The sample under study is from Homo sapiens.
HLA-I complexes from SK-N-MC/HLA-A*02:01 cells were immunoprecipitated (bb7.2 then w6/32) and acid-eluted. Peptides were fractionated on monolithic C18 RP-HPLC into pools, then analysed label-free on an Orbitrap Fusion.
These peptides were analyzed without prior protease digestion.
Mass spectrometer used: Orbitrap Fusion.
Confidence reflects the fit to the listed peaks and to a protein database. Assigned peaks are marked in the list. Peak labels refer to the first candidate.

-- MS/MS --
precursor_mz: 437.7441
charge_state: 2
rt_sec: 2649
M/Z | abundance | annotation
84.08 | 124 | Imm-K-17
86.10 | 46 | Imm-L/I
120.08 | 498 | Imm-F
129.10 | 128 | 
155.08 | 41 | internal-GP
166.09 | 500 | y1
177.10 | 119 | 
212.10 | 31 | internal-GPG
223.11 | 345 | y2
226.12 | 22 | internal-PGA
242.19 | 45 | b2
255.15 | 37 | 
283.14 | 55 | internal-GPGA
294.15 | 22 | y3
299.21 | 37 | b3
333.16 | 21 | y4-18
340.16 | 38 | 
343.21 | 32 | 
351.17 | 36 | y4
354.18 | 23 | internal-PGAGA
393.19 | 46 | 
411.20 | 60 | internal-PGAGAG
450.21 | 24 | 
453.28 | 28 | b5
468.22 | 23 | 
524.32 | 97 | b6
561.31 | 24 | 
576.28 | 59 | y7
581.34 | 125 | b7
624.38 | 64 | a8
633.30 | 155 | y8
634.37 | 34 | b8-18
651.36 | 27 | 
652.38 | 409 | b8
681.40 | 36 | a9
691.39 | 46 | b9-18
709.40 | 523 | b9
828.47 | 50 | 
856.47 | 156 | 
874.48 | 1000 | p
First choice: KLGPGAGAGF (99%)
Mods: none
Precursor mass error: +3.2 ppm
Backbone bonds with an ion: 7 of 9
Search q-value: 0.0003
Source protein: PHD finger protein 23 (PHF23, Q9BUL5)
Precursor neutral mass: 873.474 Da
Order taken from the database: K1-L2, P4-G5